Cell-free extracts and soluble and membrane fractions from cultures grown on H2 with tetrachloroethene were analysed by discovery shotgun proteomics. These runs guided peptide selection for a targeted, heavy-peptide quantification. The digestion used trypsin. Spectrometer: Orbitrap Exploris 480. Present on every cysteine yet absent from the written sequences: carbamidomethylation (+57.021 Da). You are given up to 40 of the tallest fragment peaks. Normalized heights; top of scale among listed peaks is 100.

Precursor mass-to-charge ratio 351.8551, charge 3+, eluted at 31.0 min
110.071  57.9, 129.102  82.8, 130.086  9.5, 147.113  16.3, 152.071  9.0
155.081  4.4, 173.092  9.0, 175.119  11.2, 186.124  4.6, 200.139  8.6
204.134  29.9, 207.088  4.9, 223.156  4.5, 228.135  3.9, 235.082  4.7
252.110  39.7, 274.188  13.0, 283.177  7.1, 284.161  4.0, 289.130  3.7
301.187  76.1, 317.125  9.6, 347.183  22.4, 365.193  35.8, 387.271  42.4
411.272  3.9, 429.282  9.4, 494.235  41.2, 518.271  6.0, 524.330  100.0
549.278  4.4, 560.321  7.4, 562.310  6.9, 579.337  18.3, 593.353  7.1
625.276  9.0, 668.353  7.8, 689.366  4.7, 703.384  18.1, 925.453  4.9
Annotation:
* 147.113 = y(1) +K
* 204.134 = y(2) +G
* 301.187 = y(3) +P
* 429.282 = y(4) +K
* 560.321 = y(5) +M
* 689.366 = y(6) +E
* 252.110 = b(2) +HN
* 365.193 = b(3) +I
* 494.235 = b(4) +E
* 625.276 = b(5) +M
* 129.102 = y(1)-H2O
* 130.086 = y(1)-NH3
* 186.124 = y(2)-H2O
* 283.177 = y(3)-H2O
* 284.161 = y(3)-NH3
* 411.272 = y(4)-H2O
* 235.082 = b(2)-NH3
* 347.183 = b(3)-H2O
* 155.081 = int(PG)
* 200.139 = int(NI-CO)
* 228.135 = int(NI)
* 110.071 = H immonium
Sequence: HNIEMKPGK (confident)
Modifications: none
Monoisotopic mass: 1052.5437 Da
Precursor mass error: -0.2 ppm
Backbone bonds with an ion: 7 of 8
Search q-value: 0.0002
Precursor neutral mass: 1052.543 Da
Order not fixed by the main ion series: H1-N2